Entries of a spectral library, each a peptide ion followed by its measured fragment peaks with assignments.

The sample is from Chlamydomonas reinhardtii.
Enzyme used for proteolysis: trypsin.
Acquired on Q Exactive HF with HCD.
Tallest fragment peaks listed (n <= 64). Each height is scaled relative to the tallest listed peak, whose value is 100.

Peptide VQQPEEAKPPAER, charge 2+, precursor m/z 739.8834
101.071:39 [imm. Q];
109.029:7;
117.102:21;
127.039:23;
129.055:8;
129.102:30;
145.050:61;
145.086:17;
147.102:41;
147.112:8;
158.093:7 [y1-NH3];
163.060:22;
165.112:10;
175.119:46 [y1];
178.053:13;
183.065:10;
211.107:21 [b2-NH3];
227.104:7 [internal PE];
228.134:95 [b2];
228.155:8;
239.114:8;
240.134:8;
243.109:8;
255.122:7;
257.125:19 [internal QQ];
271.117:10;
273.134:12;
289.128:27;
291.143:8;
299.062:22;
309.155:9;
311.172:12;
325.113:18;
339.167:8 [b3-NH3];
342.178:10;
356.146:12 [internal PEE];
356.193:27 [b3];
359.029:10;
412.217:9;
427.184:18 [internal PEEA];
467.175:7;
472.253:8 [y4];
536.284:7;
554.292:7;
555.281:14;
562.290:43 [y10++];
569.304:86 [y5];
617.313:25 [y11-H2O++];
617.812:45 [y11-NH3++];
618.305:23;
625.315:10;
697.395:15 [y6];
709.382:7;
716.435:23;
722.350:8;
768.433:26 [y7];
897.472:13 [y8];
951.455:9;
1106.552:8 [y10-NH3];
1107.540:7;
1123.575:100 [y10];
1125.559:15;
1234.595:9 [y11-NH3];
1251.615:14 [y11]
Confidence in the match: 0.99

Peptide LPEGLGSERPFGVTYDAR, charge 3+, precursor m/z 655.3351
102.055:3 [imm. E];
120.081:3 [imm. F];
136.076:6 [imm. Y];
147.101:3;
157.134:8;
158.092:4 [y1-NH3];
175.119:22 [y1];
182.081:4;
183.149:15 [a2];
185.128:15;
199.108:26 [internal PE-CO];
211.144:13 [b2];
227.102:23 [internal PE];
229.130:3 [y2-NH3];
246.156:100 [y2];
256.166:5;
258.109:3;
284.124:17 [internal PEG];
329.145:2;
340.188:4 [b3];
368.229:2;
369.213:10 [a4];
397.208:9 [b4];
400.181:3;
442.229:3;
458.251:6;
482.298:3;
498.340:4;
513.267:3;
591.306:4 [y10++];
600.314:3;
617.641:11 [y17+++];
625.293:3 [y5];
647.887:4;
684.346:25;
699.344:3 [y12++];
699.848:3 [y12++ isotope];
724.443:5;
727.854:23 [y13++];
728.356:23 [y13++ isotope];
781.382:3 [y7];
784.393:5 [y14++];
797.431:6;
803.883:3;
804.393:4 [y15-NH3++];
812.907:46 [y15++];
815.440:5;
868.439:5;
868.917:6 [y16-NH3++];
877.429:35 [y16++];
925.487:12;
925.953:11 [y17++];
926.465:18;
928.534:3;
1025.507:7 [y9];
1054.537:4;
1110.660:3;
1125.573:4;
1126.565:4;
1138.670:5;
1209.554:7;
1379.664:9 [y12-H2O];
1508.700:9;
1605.754:3
Confidence in the match: 0.99

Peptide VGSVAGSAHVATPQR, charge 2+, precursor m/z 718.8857
110.072:9 [imm. H];
120.081:7;
129.102:13 [a2];
145.050:8;
147.102:17;
147.112:6;
157.097:7 [b2];
158.092:7 [y1-NH3];
159.113:6 [internal SV-CO];
175.119:40 [y1];
178.053:63;
187.108:6 [internal SV];
210.026:8;
226.118:100 [b3-H2O];
227.175:6;
240.134:7 [internal SVA-H2O];
244.129:26 [b3];
254.113:8;
258.144:12 [internal SVA];
261.156:14;
297.158:6;
297.192:7;
310.211:7;
311.135:15;
315.167:13 [internal GSVA];
315.202:6;
325.188:10 [b4-H2O];
328.226:6;
333.191:6;
347.230:7;
392.196:8;
400.229:23 [y3];
404.722:6 [y7++];
420.223:8;
455.267:10;
493.242:11;
501.277:11 [y4];
512.269:6 [y10++];
512.768:7 [y10++ isotope];
547.787:13 [y11++];
572.318:24 [y5];
597.314:7 [y12++];
603.321:20;
604.325:44;
640.837:6 [y13++];
660.790:6;
661.294:7;
669.346:8 [y14++];
671.394:17;
672.382:6;
700.441:7;
709.802:18;
766.383:7 [b9];
808.438:23 [y7];
809.452:7;
865.442:7 [b10];
879.474:8 [y8];
966.504:11 [y9];
1023.534:28 [y10];
1094.576:30 [y11];
1126.508:8;
1127.495:9;
1152.490:6;
1183.529:37
Confidence in the match: 0.99